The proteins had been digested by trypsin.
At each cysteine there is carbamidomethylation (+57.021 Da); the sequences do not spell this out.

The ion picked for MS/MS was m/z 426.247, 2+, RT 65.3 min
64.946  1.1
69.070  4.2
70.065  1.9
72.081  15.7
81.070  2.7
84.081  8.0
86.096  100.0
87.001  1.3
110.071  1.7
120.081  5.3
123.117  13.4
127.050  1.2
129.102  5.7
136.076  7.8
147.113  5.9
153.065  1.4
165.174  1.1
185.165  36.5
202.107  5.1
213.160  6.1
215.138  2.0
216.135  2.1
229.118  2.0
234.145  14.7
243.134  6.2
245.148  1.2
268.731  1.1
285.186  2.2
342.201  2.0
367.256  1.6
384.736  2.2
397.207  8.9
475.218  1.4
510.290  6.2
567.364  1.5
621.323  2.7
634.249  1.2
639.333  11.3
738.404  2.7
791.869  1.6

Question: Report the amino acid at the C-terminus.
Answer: Lysine [K].

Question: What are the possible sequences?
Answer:
* IVELYSK: 99%

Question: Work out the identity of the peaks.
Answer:
* 86.096 = immonium L/I
* 185.165 = a2
* 72.081 = immonium V
* 234.145 = y2
* 639.333 = y5
* 397.207 = y3
* 84.081 = immonium K-NH3
* 136.076 = immonium Y
* 510.290 = y4
* 243.134 = EL internal
* 213.160 = b2
* 147.113 = y1
* 129.102 = y1-H2O
* 738.404 = y6
* 621.323 = y5-H2O
* 216.135 = y2-H2O
* 215.138 = EL-CO internal
* 342.201 = b3
* 229.118 = VE internal